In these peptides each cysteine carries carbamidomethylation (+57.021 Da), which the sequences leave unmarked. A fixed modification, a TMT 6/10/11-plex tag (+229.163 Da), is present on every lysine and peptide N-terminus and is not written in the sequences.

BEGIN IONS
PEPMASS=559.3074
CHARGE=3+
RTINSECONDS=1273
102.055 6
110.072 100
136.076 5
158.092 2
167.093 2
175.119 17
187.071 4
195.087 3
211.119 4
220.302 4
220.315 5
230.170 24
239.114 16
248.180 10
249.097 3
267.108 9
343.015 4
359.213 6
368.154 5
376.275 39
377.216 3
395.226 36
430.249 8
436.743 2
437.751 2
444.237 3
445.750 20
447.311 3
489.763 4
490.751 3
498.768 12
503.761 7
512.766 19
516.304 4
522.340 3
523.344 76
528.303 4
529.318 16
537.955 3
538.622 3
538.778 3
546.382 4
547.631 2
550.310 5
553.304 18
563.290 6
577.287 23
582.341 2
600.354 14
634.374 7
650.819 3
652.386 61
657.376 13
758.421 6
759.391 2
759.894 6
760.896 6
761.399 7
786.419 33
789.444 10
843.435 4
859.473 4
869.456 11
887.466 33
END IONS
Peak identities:
m/z 376.275: y1
m/z 523.344: y2
m/z 652.386: y3
m/z 789.444: y4
m/z 395.226: y4^2
m/z 445.750: y5^2
m/z 538.778: y7^2
m/z 359.213: b1
m/z 430.249: b2
m/z 529.318: b3
m/z 600.354: b4
m/z 657.376: b5
m/z 786.419: b6
m/z 887.466: b7
m/z 512.766: b8^2
m/z 577.287: b9^2
m/z 650.819: b10^2
m/z 634.374: y3-18
m/z 436.743: y5-18^2
m/z 582.341: b4-18
m/z 869.456: b7-18
m/z 503.761: b8-18^2
m/z 758.421: a6
m/z 859.473: a7
m/z 553.304: precursor-18^3
m/z 187.071: int. GE
m/z 211.119: int. TH-28
m/z 239.114: int. TH
m/z 249.097: int. HE-18
m/z 267.108: int. HE
m/z 368.154: int. ETH
m/z 102.055: Imm-E
m/z 110.072: Imm-H
m/z 230.170: intact tag
Interpretation: EAVAGETHEFK
P(correct): 0.99
Other contenders: none
PTMs: only the fixed ones
Chemical formula: C69[13C]8H120N16[15N]2O23
Calculated monoisotopic mass: 1674.8983 Da
Share of listed intensity explained: 81%
Bond coverage: 10 of 10
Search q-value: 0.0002

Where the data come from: Sample organism: Oceanidesulfovibrio marinus. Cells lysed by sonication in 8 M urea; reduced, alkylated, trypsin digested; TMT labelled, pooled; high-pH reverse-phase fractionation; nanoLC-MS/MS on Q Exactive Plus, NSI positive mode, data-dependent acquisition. Protease: trypsin. The mass spectrometer used was Q Exactive Plus, with HCD as the fragmentation method.